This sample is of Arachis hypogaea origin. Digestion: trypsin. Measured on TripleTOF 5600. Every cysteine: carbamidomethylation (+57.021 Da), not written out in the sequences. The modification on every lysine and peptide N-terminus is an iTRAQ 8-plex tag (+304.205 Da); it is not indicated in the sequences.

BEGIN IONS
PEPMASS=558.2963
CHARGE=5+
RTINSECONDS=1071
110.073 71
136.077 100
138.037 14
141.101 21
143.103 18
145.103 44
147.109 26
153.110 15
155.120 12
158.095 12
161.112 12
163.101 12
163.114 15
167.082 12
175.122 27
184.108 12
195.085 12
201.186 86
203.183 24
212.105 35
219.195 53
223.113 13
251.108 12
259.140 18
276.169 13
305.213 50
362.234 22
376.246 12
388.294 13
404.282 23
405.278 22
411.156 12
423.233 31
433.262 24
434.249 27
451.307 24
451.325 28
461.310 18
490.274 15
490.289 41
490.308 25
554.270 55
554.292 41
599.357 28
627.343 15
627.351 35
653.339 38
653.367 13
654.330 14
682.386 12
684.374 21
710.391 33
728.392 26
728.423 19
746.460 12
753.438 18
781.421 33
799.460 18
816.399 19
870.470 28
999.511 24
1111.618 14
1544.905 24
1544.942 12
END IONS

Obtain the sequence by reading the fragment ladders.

At charge 5+, a precursor m/z of 558.2963 gives a neutral mass of 2786.445 Da.

Beginning at water plus a proton (19.018), read the y ions from the C-terminus:
y1 175.122: +156.104 = R
y2 276.169: +101.047 = T
y3 423.233: +147.064 = F
y4 554.270: +131.037 = M
y5 653.339: +99.069 = V
y6 816.399: +163.060 = Y
From: last y ion; to: whole peptide (MH+); difference: 1971.05 = residues left unassigned

b-ion ladder, read starting at the N-terminus, from a single proton (1.007):
b1 362.234: +361.227 = G with the terminal +304.21
b? 490.289: +128.055 = a gap that fits Q, or A + G (order open)
b? 627.351: +137.062 = H
b? 728.392: +101.041 = T
b? 870.470: +142.078 = maybe A + A
b? 999.511: +129.041 = E
b? 1544.905: +545.394 = a gap that fits K(+304.21) + L/I (order open)

Between the cleavages of b 1544.905 and y 816.399, by the precursor mass: 427.16 = residues left unassigned

Result: G{128.055}HT{142.078}E{545.394}{427.16}YVMFTR, incomplete where a mass is shown.

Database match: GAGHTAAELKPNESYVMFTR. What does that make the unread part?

128.055 Da is AG, whose residues add up to 128.059.
142.078 Da is AA, whose residues add up to 142.074.
545.394 Da is LK(itraq8), whose residues add up to 545.384.
427.16 Da is PNES, whose residues add up to 427.170.
Peptide mass: 2786.464 Da (calculated).

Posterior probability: 99%
Marked peaks: y1 (175.122); y2 (276.169); y3 (423.233); y4 (554.270); y5 (653.339); y6 (816.399); b1 (362.234); b3 (490.289); b4 (627.351); b5 (728.392); b7 (870.470); b8 (999.511); b10 (1544.905); y1-NH3 (158.095); y2-NH3 (259.140); b5-H2O (710.391); b6-H2O (781.421); a2 (405.278); a4 (599.357); internal GH (195.085); immonium H (110.073); immonium Y (136.077); tag ion (305.213)